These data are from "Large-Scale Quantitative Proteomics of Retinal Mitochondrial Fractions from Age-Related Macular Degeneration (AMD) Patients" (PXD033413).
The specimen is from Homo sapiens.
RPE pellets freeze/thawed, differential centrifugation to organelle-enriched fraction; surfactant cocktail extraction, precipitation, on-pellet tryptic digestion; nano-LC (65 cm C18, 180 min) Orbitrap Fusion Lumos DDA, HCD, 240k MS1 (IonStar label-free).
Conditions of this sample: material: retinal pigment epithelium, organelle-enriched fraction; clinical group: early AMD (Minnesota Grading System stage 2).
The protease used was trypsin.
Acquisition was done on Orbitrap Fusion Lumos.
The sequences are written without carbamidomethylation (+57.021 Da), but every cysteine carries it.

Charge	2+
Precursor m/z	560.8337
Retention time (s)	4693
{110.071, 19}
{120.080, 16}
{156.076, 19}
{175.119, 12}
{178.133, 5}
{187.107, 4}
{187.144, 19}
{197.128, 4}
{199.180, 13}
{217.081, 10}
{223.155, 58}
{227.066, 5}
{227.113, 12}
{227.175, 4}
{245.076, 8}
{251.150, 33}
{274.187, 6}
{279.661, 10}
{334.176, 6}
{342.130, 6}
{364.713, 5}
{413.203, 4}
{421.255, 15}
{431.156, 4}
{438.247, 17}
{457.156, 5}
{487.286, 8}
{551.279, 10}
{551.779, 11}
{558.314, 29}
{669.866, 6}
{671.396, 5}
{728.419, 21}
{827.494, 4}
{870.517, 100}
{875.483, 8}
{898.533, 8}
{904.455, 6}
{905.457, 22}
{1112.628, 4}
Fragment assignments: [(175.119, "y1+ +R"), (870.517, "y7+"), (251.150, "b2+ +HI"), (223.155, "a2+"), (110.071, "H immonium")]
Likeliest peptide: HIPVSWLIR
Posterior probability: 0.90
Calculated mass: 1119.6553 Da
Backbone bonds with an ion: 2 of 8
Source protein: N-acylethanolamine-hydrolyzing acid amidase (NAAA, Q02083)
Stretches of unproven order: H1-I2, P3-I8